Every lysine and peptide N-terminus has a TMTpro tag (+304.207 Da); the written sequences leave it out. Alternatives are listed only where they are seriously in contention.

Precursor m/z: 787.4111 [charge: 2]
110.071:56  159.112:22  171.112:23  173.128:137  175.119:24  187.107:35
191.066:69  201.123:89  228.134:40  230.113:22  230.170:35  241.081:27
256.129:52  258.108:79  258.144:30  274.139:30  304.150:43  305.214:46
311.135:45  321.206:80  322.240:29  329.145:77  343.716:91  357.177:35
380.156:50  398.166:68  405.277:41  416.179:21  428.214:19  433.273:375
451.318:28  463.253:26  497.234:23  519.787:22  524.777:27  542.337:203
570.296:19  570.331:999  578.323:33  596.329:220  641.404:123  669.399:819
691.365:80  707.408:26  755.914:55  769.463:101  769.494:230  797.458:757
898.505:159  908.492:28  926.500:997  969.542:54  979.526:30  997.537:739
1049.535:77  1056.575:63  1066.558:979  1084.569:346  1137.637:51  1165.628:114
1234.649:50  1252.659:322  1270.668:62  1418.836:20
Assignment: QHVQEASVSLGD 0.99
Modifications: only the fixed ones; Elemental formula: C60[13C]7H109N17[15N]2O24; Calculated mass: 1572.8068 Da; Precursor mass error: +0.5 ppm; Matched intensity: 86%; Backbone bonds with an ion: 9 of 11; Protein match: Exosome complex component RRP41 (Exosc4, Q921I9); Protein's organism: Mus musculus; Measured neutral mass: 1572.808 Da
Peak assignments: 191.066 (y2) | 304.150 (y3) | 433.273 (b1) | 570.331 (b2) | 669.399 (b3) | 797.458 (b4) | 926.500 (b5) | 997.537 (b6) | 1084.569 (b7) | 1270.668 (b9) | 908.492 (b5-H2O) | 979.526 (b6-H2O) | 1066.558 (b7-H2O) | 1165.628 (b8-H2O) | 1252.659 (b9-H2O) | 405.277 (a1) | 542.337 (a2) | 641.404 (a3) | 769.463 (a4) | 898.505 (a5) | 969.542 (a6) | 1056.575 (a7) | 159.112 (internal SV-CO) | 171.112 (internal LG) | 173.128 (internal SL-CO) | 187.107 (internal SV) | 201.123 (internal SL) | 228.134 (internal VQ) | 230.113 (internal QE-CO) | 256.129 (internal SVS-H2O) | 258.108 (internal QE) | 258.144 (internal ASV) | 274.139 (internal SVS) | 311.135 (internal QEA-H2O) | 329.145 (internal QEA) | 357.177 (internal VQE) | 416.179 (internal QEAS) | 428.214 (internal VQEA) | 110.071 (imm. H) | 305.214 (intact tag)

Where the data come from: The biological material was derived from Mus musculus. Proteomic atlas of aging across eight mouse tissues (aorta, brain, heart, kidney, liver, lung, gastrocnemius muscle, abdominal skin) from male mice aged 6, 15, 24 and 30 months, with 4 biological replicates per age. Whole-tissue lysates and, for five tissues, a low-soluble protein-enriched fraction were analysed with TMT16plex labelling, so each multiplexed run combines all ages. Recorded for this sample: strain: C57BL/6J; genotype: wild type; mixed in run: ages 6, 15, 24 and 30 months. Enzyme used for proteolysis: trypsin. Instrument of acquisition: Orbitrap Fusion Lumos.